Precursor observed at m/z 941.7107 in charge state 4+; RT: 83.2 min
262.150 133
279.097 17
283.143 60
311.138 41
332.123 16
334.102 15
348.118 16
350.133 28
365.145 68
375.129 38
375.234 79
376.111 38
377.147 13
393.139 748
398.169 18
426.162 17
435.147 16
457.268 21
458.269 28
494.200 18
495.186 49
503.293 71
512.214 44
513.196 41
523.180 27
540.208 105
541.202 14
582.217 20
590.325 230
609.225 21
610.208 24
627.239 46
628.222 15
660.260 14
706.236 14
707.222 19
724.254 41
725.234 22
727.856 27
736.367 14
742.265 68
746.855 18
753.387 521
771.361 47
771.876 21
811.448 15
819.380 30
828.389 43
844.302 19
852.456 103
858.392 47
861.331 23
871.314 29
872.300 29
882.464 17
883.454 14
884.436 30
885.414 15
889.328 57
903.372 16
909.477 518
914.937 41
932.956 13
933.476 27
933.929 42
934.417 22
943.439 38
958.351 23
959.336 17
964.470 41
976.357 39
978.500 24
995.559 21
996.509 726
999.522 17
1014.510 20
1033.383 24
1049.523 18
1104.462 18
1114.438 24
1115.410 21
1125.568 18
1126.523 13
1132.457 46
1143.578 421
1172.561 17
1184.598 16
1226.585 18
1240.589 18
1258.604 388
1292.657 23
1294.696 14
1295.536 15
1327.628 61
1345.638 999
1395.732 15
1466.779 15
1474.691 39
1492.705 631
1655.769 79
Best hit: no reliable match
Precursor neutral mass: 3762.814 Da

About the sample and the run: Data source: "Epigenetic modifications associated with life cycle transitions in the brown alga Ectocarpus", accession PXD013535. The sample was taken from Ectocarpus siliculosus. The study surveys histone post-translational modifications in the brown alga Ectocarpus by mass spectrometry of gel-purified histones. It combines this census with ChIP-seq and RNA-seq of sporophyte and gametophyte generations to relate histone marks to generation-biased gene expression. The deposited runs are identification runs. Histones acid-extracted from isolated nuclei, TCA-precipitated, separated on 14% SDS-PAGE; bands excised and digested with trypsin/LysC (or chymotrypsin, ArgC, elastase); nanoLC-MS/MS on Q Exactive HF-X or TripleTOF 6600, Mascot search. Experimental condition: strain: Ec32; material: histones from isolated nuclei; extract: acid-extracted histones, SDS-PAGE gel band, protease digest. Proteolytic enzyme: trypsin. Precursors were fragmented using HCD; instrument: Q Exactive HF-X.